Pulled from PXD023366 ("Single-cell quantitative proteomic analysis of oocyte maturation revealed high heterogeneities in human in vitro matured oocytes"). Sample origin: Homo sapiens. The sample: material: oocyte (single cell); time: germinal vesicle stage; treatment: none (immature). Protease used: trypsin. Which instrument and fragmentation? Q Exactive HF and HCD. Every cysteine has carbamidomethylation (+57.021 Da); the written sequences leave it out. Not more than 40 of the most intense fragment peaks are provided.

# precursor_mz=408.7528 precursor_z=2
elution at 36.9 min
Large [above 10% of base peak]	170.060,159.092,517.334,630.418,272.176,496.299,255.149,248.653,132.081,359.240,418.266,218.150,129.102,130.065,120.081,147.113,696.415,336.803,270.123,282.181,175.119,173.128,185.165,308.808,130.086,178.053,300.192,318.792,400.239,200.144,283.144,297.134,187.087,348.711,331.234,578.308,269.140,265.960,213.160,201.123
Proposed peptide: WLVSLAK
Estimated confidence: 0.99
Mods: none
Elemental formula: C40H65N9O9
Calculated monoisotopic mass: 815.4905 Da
Precursor mass error: +0.6 ppm
Backbone bonds with an ion: 6 of 6
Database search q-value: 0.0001
Protein: Eukaryotic translation initiation factor 4E type 1B (EIF4E1B, A6NMX2)
Position in protein: 138-144
Measured neutral mass: 815.491 Da
Order not fixed by the main ion series: none
Interpreted peaks:
m/z 159.09: immonium W
m/z 517.33: y5+
m/z 630.42: y6+
m/z 272.18: a2+
m/z 418.27: y4+
m/z 218.15: y2+
m/z 129.10: y1-H2O+
m/z 147.11: y1+
m/z 282.18: internal-LVS-H2O
m/z 130.09: y1-NH3+
m/z 300.19: internal-LVS
m/z 400.24: precursor-NH3++
m/z 331.23: y3+
m/z 201.12: y2-NH3+